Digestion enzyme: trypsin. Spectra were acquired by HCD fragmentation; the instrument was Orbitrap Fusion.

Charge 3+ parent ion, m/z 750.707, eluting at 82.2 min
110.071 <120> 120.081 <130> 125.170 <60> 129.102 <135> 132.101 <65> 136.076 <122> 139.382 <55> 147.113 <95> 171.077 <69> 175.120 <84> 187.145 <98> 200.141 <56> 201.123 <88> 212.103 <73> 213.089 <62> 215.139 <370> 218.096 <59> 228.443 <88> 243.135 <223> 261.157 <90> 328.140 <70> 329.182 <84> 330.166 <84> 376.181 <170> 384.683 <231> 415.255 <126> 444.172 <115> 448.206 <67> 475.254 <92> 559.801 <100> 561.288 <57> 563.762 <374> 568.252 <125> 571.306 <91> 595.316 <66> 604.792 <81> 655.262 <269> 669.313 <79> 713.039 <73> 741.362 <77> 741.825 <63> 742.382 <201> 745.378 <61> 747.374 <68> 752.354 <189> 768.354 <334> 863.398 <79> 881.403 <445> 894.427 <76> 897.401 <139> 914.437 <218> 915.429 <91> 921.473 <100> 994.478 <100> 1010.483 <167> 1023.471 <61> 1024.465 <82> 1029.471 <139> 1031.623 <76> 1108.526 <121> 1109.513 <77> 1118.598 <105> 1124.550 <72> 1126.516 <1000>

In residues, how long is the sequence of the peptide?
It has 19 residues.

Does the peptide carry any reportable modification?
None to report.

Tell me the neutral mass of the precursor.
With 1.00728 as the proton mass, (m/z − 1.00728) × 3 = 2249.099 Da.

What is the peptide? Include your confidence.
1) LESLQLVNMNNIENYVDNK [near certain]

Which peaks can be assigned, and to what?
147.113,y1
261.157,y2
376.181,y3
475.254,y4
752.354,y6
881.403,y7
994.478,y8
1108.526,y9
243.135,b2
330.166,b3
571.306,b5
129.102,y1-H2O
863.398,y7-H2O
215.139,a2
329.182,int SLQ
136.076,immonium Y

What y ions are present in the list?
y1, y2, y3, y4, y6, y7, y8 and y9.